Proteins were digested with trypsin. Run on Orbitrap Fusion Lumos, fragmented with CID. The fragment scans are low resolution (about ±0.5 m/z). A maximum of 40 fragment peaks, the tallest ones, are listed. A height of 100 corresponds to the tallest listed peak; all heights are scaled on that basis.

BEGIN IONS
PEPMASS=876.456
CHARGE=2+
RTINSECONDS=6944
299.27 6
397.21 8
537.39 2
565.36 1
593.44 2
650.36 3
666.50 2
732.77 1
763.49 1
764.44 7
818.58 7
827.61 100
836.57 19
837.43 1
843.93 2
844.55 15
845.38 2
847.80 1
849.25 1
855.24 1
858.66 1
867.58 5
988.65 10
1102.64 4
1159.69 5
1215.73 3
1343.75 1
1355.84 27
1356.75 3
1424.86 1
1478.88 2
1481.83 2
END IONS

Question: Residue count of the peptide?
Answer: Residue count: 13.

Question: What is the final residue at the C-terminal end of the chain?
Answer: R (arginine).

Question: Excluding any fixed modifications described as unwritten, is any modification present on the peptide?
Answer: Yep: a TMT 6/10/11-plex tag on the N-terminus and phosphorylation on S1.

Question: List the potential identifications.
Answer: [TMT6plex]-S[Phospho]PVGNPQLIQFSR
Confidence: 99%

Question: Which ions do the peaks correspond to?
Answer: y4 537.39; y8 988.65; y10 1159.69; y12 1355.84; b1 397.21; b5 764.44; b9 1215.73; b10 1343.75; b5-H3PO4 666.50; b6-H3PO4 763.49; b6-NH3 844.55; a3 565.36; precursor-H3PO4^2 827.61; precursor-H2O^2 867.58; b6-NH3+i 845.38; y12+i 1356.75

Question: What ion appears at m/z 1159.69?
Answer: m/z 1159.69, ion y10, the last 10 residues (GNPQLIQFSR), charge 1+.